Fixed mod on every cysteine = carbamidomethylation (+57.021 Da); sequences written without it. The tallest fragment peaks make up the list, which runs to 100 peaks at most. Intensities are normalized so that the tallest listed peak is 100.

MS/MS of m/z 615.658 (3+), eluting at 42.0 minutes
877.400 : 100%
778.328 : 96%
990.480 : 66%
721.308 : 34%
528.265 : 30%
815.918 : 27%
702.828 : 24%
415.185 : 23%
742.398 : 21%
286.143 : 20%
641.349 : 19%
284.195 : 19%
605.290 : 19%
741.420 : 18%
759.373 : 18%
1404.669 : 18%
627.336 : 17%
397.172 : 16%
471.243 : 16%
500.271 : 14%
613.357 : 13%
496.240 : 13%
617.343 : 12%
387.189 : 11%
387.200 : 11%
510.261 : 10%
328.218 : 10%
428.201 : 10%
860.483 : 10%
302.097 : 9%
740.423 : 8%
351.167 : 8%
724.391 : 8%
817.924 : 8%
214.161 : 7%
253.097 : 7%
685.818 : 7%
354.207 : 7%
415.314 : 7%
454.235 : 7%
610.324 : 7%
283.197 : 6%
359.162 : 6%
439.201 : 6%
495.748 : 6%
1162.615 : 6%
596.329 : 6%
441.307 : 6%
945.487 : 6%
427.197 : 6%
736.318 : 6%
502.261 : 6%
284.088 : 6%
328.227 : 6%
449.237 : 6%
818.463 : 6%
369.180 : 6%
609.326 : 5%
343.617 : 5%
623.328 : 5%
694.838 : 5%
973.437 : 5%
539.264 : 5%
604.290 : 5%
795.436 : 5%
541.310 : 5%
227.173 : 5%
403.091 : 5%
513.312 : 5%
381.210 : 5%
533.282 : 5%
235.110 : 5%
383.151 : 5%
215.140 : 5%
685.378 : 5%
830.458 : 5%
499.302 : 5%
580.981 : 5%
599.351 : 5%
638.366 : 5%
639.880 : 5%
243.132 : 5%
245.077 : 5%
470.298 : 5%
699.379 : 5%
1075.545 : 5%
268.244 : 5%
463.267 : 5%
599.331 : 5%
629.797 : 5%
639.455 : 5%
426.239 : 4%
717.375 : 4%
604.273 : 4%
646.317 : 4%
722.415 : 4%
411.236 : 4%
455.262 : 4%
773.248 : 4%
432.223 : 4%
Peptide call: TILIEDGILVGYMHDR [high]
Modifications: none | Elemental formula: C82H133N21O25S | Theoretical neutral mass: 1843.9502 Da | Intensity explained: 48% | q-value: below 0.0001 | Protein: Zn-dependent protease TldD (CCNA_03522, A0A0H3CDI5) | Residues: 317-332 | Precursor neutral mass: 1843.952 Da | Order not fixed by the main ion series: T1-I2, E5-D6, Y12-R16
Peak assignments: 721.308 [y5], 778.328 [y6], 877.400 [y7], 439.201 [y7^2+], 990.480 [y8], 495.748 [y8^2+], 1404.669 [y12], 702.828 [y12^2+], 759.373 [y13^2+], 815.918 [y14^2+], 215.140 [b2], 328.227 [b3], 441.307 [b4], 685.378 [b6], 742.398 [b7], 629.797 [y11-17^2+], 724.391 [b7-18], 243.132 [int IE], 245.077 [int ED], 284.088 [int EDG-18], 284.195 [int GIL], 302.097 [int EDG], 415.185 [int IEDG], 471.243 [int LIED]

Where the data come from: This one is from Caulobacter vibrioides NA1000. The sample: strain: NA1000; material: whole cells. Proteolysis was carried out with trypsin. MS instrument: timsTOF Pro.